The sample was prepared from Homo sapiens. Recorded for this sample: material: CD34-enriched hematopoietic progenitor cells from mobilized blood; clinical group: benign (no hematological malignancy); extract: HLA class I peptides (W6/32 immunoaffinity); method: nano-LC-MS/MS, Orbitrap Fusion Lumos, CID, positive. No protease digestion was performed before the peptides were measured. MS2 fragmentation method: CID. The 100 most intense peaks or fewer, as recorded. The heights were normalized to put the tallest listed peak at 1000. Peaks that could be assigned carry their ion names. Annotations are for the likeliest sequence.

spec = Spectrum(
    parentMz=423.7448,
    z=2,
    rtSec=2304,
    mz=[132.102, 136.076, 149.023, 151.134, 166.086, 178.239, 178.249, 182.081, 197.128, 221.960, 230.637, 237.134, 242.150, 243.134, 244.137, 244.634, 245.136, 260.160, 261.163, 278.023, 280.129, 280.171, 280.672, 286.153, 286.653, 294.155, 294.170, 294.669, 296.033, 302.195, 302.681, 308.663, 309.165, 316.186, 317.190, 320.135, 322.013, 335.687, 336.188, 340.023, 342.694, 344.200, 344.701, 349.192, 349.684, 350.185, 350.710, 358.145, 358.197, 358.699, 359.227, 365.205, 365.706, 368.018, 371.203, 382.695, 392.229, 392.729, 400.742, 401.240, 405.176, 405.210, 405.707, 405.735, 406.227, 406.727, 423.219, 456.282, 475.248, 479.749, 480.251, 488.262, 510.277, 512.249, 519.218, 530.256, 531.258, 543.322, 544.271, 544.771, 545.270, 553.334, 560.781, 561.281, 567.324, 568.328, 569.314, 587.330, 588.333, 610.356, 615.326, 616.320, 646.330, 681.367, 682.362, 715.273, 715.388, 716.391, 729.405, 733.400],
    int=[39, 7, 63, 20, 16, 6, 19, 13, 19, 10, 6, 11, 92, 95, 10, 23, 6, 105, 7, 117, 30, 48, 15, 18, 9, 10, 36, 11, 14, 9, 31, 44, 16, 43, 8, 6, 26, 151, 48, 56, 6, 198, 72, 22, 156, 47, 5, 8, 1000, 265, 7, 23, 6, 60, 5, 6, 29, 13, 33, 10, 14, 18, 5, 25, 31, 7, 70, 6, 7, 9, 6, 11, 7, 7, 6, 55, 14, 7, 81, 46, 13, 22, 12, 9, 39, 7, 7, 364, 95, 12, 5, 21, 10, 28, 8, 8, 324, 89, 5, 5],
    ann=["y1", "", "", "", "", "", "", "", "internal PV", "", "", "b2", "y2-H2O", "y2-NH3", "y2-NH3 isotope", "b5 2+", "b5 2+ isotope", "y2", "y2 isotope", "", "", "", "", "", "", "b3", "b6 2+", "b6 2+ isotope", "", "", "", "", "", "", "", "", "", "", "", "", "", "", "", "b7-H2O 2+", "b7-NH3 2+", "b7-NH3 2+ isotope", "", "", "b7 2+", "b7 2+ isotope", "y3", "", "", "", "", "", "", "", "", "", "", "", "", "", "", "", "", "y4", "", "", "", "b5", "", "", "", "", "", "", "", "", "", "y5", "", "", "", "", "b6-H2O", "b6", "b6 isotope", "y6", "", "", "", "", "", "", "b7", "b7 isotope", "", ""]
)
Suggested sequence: VHGPPVQL (almost certain)
Modifications: none; Calculated monoisotopic mass: 845.4759 Da; Explained intensity: 60%; Cleavages seen: 6 of 7; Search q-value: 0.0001; Protein's organism: Homo sapiens; Neutral mass: 845.475 Da; Order taken from the database: V1-H2